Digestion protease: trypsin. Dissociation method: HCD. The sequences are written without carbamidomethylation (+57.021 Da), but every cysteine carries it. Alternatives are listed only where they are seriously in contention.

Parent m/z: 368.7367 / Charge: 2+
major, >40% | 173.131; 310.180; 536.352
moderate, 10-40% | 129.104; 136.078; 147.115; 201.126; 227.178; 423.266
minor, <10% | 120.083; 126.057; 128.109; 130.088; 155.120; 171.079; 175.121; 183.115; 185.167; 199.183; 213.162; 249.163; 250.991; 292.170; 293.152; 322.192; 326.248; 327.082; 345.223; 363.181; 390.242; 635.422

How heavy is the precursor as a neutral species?
Take the m/z, subtract 1.00728, multiply what remains by 2, and you get 735.459 Da.

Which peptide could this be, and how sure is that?
TVILYK
Estimated probability: 0.99
Competing matches: none found

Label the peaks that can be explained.
- y1-H2O, 129.104
- y1-NH3, 130.088
- imm Y, 136.078
- y1, 147.115
- a2, 173.131
- b2-H2O, 183.115
- internal VI-CO, 185.167
- internal IL-CO, 199.183
- b2, 201.126
- internal VI, 213.162
- internal IL, 227.178
- y2-H2O, 292.170
- y2-NH3, 293.152
- y2, 310.180
- internal VIL, 326.248
- internal ILY, 390.242
- y3, 423.266
- y4, 536.352
- y5, 635.422

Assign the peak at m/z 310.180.
m/z 310.180 = y2; the last 2 residues (YK), charge 1+.

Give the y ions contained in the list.
y1, y2, y3, y4 and y5.

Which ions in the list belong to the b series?
b2.